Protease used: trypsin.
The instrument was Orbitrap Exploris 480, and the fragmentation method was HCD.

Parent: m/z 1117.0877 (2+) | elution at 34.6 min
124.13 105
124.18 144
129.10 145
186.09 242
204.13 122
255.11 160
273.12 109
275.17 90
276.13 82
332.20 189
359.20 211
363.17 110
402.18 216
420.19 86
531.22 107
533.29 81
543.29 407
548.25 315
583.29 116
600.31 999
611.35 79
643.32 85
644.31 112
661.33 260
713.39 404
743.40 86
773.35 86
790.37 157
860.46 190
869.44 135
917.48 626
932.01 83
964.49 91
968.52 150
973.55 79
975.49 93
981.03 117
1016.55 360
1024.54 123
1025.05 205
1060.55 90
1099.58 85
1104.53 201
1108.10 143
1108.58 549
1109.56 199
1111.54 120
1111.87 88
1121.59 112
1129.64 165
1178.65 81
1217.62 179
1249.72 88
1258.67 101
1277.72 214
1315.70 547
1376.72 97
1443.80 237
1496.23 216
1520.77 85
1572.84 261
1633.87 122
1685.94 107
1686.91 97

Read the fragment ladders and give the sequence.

The precursor's neutral mass is 2232.161 Da, given m/z 1117.0877 and charge 2+.

The y series goes from the C-terminus, and its starting value is water plus a proton (19.018):
y2 204.13: +185.11 = a gap that fits G + K (order open)
y3 275.17: +71.04 = A
y4 332.20: +57.03 = G
y6 543.29: +211.09 = a gap that fits N + P (order open)
y7 600.31: +57.02 = G
y8 713.39: +113.08 = L/I
y9 860.46: +147.07 = F
y10 917.48: +57.02 = G
y11 1016.55: +99.07 = V
y12 1129.64: +113.09 = L/I
y13 1258.67: +129.03 = E
y14 1315.70: +57.03 = G
y15 1443.80: +128.10 = K
y16 1572.84: +129.04 = E
y17 1685.94: +113.10 = L/I
Remainder from the last y ion to MH+: 547.23 = a stretch that the mass alone does not identify

Stepping through the b ions from the N-terminus, beginning from a proton (1.007):
b2 186.09: +185.08 = a gap that fits A + N, or G + Q (order open)
b3 273.12: +87.03 = S
b4 420.19: +147.07 = F
b5 548.25: +128.06 = Q
b6 661.33: +113.08 = L/I
b7 790.37: +129.04 = E
b9 975.49: +185.12 = a gap that fits G + K (order open)
b10 1104.53: +129.04 = E
b11 1217.62: +113.09 = L/I
b(n) 1520.77: +303.15 = a gap that fits F + R, or M(+15.99) + R (order open)
b(n) 1633.87: +113.10 = L/I

What the steps support is <gap 185.08>SFQLEKGELVGFLG<gap 211.09>GA<gap 185.11>; they leave the rest open. Read L as L or I.

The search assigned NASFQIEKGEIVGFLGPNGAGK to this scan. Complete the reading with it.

185.08 = NA (calculated 185.080)
211.09 = PN (calculated 211.096)
185.11 = GK (calculated 185.116)
The whole peptide comes to 2232.154 Da, against 2232.161 measured.

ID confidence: 99%
Fragment annotation: 204.13 (y2), 275.17 (y3), 332.20 (y4), 543.29 (y6), 600.31 (y7), 713.39 (y8), 860.46 (y9), 917.48 (y10), 1016.55 (y11), 1129.64 (y12), 1258.67 (y13), 1315.70 (y14), 1443.80 (y15), 1572.84 (y16), 1685.94 (y17), 981.03 (y19(2+)), 1024.54 (y20(2+)), 186.09 (b2), 273.12 (b3), 420.19 (b4), 548.25 (b5), 661.33 (b6), 790.37 (b7), 975.49 (b9), 1104.53 (b10), 1217.62 (b11), 1520.77 (b14), 1633.87 (b15), 129.10 (y1-18), 583.29 (y7-17), 255.11 (b3-18), 402.18 (b4-18), 531.22 (b5-17), 643.32 (b6-18), 644.31 (b6-17), 773.35 (b7-17), 1108.58 (p-17(2+)), 276.13 (int FQ), 363.17 (int SFQ), 1025.05 (y20(2+) M+1)